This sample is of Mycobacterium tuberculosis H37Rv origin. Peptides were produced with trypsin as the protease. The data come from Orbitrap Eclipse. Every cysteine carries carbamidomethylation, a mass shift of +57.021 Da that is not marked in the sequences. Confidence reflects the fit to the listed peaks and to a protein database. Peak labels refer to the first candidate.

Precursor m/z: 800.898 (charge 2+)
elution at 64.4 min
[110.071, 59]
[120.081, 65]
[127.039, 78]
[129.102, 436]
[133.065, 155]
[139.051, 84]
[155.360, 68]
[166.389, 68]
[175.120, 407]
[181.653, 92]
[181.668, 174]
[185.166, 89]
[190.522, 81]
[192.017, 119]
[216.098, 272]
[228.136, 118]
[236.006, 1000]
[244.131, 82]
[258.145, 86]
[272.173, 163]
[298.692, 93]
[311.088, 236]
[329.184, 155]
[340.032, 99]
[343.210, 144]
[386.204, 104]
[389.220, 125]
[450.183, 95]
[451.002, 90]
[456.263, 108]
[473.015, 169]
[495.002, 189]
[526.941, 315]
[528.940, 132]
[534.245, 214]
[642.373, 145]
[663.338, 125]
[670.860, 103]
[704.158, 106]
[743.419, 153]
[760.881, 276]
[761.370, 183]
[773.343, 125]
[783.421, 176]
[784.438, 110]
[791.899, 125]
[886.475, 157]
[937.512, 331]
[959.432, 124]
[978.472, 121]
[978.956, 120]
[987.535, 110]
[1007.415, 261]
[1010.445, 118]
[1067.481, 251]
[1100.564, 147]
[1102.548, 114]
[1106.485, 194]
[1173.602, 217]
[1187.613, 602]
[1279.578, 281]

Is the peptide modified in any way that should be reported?
None to report.

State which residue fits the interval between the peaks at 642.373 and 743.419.
The gap amounts to 101.046; the matching residue is threonine (T) at residue mass 101.048.

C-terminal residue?
Arginine [R].

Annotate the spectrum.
[(175.120, "y1"), (272.173, "y2"), (343.210, "y3"), (642.373, "y5"), (743.419, "y6"), (937.512, "y8"), (1100.564, "y9"), (1187.613, "y10"), (959.432, "b10"), (663.338, "y12-H2O²⁺"), (791.899, "parent-H2O²⁺"), (244.131, "GVS internal"), (110.071, "Imm-H")]

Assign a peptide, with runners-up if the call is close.
* AGEGVSYGHTWIAPR, 99%

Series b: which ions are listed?
b10.

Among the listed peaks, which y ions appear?
y1, y2, y3, y5, y6, y8, y9 and y10.